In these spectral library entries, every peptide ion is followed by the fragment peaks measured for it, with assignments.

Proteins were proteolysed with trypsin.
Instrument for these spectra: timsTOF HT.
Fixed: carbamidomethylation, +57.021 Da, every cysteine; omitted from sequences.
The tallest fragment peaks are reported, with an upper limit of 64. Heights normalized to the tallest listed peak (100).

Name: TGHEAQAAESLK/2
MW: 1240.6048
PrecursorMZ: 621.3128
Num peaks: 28
296.138 3 b3
425.180 2 b4
457.242 2
477.229 2
507.732 2
557.298 3
559.783 3
570.782 5 y11++
585.812 2
599.808 2
612.308 2 parent-H2O++
612.803 4 parent-NH3++
618.345 2 y6
628.324 2
746.408 2 y7
747.406 2
766.349 2 b8
776.401 2
817.428 5
817.444 11 y8
946.487 3 y9
946.493 4
1083.545 21 y10
1116.507 3
1135.543 6
1224.615 5
1225.595 3
1241.619 100 parent
Match confidence: 99%

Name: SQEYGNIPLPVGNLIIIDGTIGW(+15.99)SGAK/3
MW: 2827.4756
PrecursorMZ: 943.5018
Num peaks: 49
345.142 2 b3
362.203 3 y4
528.258 4
546.268 100 y5-H2O
617.329 3 y12++
621.306 4 y6
662.247 4 b6-NH3
692.420 3
741.872 4
743.435 4
759.895 4
774.334 6 b7-H2O
787.424 2 y15++
792.335 3
792.351 34 b7
798.926 6
798.941 3
892.464 4 y9
897.510 3
915.019 3
945.130 4
1002.497 6 b9
1007.495 3 y10
1008.483 2
1009.476 2
1010.070 3 y20-H2O++
1067.608 2
1120.559 4 y11
1121.539 2
1263.718 3
1357.537 4
1473.869 4
1482.774 6 b14
1595.856 9 b15
1708.933 11 b16
1822.019 5 b17
2038.134 8
2073.035 3
2074.005 4
2077.102 8 b20-H2O
2095.125 4 b20
2151.199 3
2190.183 12 b21-H2O
2246.198 4
2247.213 6 b22-H2O
2265.222 24 b22
2809.483 9
2826.397 6
2828.498 9 parent
Match confidence: 85%

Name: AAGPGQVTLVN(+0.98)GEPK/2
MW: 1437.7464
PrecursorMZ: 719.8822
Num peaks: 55
244.167 9 y2
283.142 5 internal PGQ
340.162 15 internal GPGQ
354.179 4 b5
371.207 5
394.210 3
411.235 3
430.227 15 y4
439.231 8
448.194 3
464.226 3 b6-H2O
465.205 3 b6-NH3
482.237 18 b6
510.264 4
512.291 3
545.255 41 y5
545.267 16
578.330 2
581.282 3
581.307 19 b7
596.345 3 internal PGQVTL
620.347 4
632.330 3
644.328 27 y6
648.844 59 y13++
667.415 3
681.350 7
684.364 15 y14++
689.867 3
702.371 4
702.863 4
735.417 3
752.430 5
757.411 30 y7
777.438 3 b9-H2O
795.433 5 b9
810.437 3
858.459 45 y8
858.479 4
859.452 11
866.526 3
894.500 12 b10
957.524 31 y9
959.523 9
1067.583 3 y10-H2O
1085.578 4 y10
1142.608 8 y11
1221.601 4
1221.639 20 y12-H2O
1239.662 100 y12
1279.661 12 y13-NH3
1297.687 60
1377.700 14
1420.743 30
1438.760 84 parent
Match confidence: 99%

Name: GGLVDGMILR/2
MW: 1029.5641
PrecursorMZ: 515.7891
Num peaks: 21
288.203 1 y2
343.160 1
401.287 3 y3
507.288 2
510.278 1
532.327 5 y4
589.351 39 y5
591.345 1
657.388 1
686.366 3 y6-H2O
704.375 100 y6
704.400 2
706.388 4
756.454 1
785.422 2
785.433 1 y7-H2O
803.447 42 y7
819.433 1
819.452 1
916.529 2 y8
994.542 1
Match confidence: 99%